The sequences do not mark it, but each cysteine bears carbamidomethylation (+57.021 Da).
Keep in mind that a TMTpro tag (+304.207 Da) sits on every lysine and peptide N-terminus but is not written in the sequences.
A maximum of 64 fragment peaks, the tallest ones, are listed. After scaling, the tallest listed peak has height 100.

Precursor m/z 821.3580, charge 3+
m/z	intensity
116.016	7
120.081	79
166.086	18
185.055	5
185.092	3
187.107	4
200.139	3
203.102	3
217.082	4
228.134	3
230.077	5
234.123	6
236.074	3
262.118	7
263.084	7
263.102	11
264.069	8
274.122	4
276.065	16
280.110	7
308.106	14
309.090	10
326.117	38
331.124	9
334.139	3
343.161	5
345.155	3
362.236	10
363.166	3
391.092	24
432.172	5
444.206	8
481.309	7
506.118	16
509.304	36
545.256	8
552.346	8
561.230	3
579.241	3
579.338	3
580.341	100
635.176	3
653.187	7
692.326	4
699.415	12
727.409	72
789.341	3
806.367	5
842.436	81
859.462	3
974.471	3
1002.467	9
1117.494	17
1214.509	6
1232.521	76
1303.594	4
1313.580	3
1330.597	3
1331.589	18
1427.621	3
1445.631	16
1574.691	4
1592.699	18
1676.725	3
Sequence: GFAFDCDDVNFTTDNLCF
P(correct): 99%
Runners-up: none
Modified residues: only the fixed ones
Precursor mass error: -0.2 ppm
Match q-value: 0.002
Protein: Sodium/potassium-transporting ATPase subunit alpha-3 (Atp1a3, P06687)
Residues: 558-575
Cleavage: one end was not made by the enzyme
Order taken from the database: T12-L16
Identified fragments: 120.081 is immonium F, 166.086 is y1, 185.092 is internal TT-H2O, 200.139 is internal NL-CO, 203.102 is internal TT, 217.082 is internal TD, 228.134 is internal NL, 230.077 is internal DN, 234.123 is internal NF-CO, 262.118 is internal NF, 263.102 is internal FD, 274.122 is internal LC, 276.065 is internal DC, 308.106 is y2-H2O, 326.117 is y2, 331.124 is internal TDN, 334.139 is internal AFD, 343.161 is internal DNL, 345.155 is internal NFT-H2O, 362.236 is b1, 363.166 is internal NFT, 391.092 is internal DCD, 432.172 is internal TTDN, 444.206 is internal TDNL, 481.309 is a2, 506.118 is internal DCDD, 509.304 is b2, 552.346 is a3, 580.341 is b3, 699.415 is a4, 727.409 is b4, 842.436 is b5, 974.471 is a6, 1002.467 is b6, 1117.494 is b7, 1214.509 is b8-H2O, 1232.521 is b8, 1303.594 is a9, 1313.580 is b9-H2O, 1331.589 is b9, 1427.621 is b10-H2O, 1445.631 is b10, 1574.691 is b11-H2O, 1592.699 is b11, 1676.725 is b12-NH3

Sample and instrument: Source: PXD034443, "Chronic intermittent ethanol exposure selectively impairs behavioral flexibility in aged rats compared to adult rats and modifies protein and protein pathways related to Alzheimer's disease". Species sampled: Rattus norvegicus. Experimental condition: material: hippocampus; time: aged (70 weeks old at start); tmt mix: ethanol gavage and water gavage rats; fraction: 19. Enzyme used for proteolysis: trypsin. Spectrometer: Q Exactive HF.